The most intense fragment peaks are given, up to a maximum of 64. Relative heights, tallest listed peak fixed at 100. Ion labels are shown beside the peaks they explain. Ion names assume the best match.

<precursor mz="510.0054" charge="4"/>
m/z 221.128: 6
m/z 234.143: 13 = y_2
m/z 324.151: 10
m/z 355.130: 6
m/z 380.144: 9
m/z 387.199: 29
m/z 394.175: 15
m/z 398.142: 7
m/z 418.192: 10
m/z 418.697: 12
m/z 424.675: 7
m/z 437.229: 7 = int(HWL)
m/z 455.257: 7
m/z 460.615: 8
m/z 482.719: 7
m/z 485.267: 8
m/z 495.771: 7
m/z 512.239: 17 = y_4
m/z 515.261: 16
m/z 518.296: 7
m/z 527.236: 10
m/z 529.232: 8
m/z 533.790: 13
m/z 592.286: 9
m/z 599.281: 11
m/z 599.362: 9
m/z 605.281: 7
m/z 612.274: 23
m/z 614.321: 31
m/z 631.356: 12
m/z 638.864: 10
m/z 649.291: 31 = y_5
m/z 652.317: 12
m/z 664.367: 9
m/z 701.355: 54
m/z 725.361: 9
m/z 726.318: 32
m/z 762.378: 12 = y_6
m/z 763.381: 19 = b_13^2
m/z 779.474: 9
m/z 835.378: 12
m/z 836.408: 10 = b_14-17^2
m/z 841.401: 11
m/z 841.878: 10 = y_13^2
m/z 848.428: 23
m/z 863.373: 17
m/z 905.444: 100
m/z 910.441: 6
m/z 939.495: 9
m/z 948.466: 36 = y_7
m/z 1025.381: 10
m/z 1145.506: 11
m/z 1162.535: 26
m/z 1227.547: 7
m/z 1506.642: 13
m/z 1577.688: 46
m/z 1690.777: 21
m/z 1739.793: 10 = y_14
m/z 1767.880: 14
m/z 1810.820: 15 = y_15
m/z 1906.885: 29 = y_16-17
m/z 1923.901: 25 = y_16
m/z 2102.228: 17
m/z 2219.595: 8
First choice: ILAGDRPDNHWLHYDSK, secure, 99%
Molecular formula: C91H133N27O27 | Matched intensity: 23% | Bonds covered: 9 of 16 | Protein match: Proteasome activator complex subunit 4 (Psme4, Q5SSW2) | Protein positions: 1238-1254 | Stretches of unproven order: D5-H10, Y14-D15, S16-K17

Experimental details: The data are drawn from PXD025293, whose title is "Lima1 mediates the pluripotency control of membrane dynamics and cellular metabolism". The sample analysed here came from Mus musculus. Proximity-biotinylated lysates (1 mg) digested with LysC/trypsin; biotinylated peptides enriched with anti-biotin antibody beads; C18 Stage tips; nanoElute C18 90 min gradient; timsTOF Pro positive mode PASEF. Conditions of this sample: treatment: proximity-dependent biotinylation of Lima1 interactors; extract: anti-biotin antibody enrichment of biotinylated peptides. The peptides come from proteins digested with trypsin. Mass spectrometer used: timsTOF Pro. Fragments with a clear isotope pattern were recalculated as singly charged ions.